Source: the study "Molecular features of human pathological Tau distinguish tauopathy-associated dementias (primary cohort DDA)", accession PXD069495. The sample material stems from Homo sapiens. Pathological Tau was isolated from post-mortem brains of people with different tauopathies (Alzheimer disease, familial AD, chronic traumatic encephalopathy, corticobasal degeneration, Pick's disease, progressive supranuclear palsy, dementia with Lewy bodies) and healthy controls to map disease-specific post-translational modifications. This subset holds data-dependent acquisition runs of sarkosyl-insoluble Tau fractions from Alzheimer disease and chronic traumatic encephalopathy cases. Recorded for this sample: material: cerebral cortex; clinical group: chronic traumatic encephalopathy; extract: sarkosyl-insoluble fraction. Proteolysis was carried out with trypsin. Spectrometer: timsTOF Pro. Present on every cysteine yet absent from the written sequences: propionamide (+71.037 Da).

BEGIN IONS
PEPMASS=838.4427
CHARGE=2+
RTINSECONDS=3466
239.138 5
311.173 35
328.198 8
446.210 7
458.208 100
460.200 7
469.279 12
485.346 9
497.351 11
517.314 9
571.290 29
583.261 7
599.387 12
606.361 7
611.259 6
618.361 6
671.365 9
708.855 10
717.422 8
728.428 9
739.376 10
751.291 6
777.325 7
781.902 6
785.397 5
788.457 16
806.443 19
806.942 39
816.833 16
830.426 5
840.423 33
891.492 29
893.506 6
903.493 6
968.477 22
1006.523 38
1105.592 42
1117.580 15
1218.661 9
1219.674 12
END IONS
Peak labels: y(4) at 485.346; y(5) at 599.387; y(6) at 728.428; y(7) at 891.492; y(8) at 1006.523; y(9) at 1105.592; y(10) at 1218.661; b(4) at 458.208; b(5) at 571.290; b(7) at 785.397; y(10) 13C at 1219.674
Proposed peptide: (+27.99)-LGQMIVDYENPLKK (confidence 0.50)
Observed mass: 1674.871 Da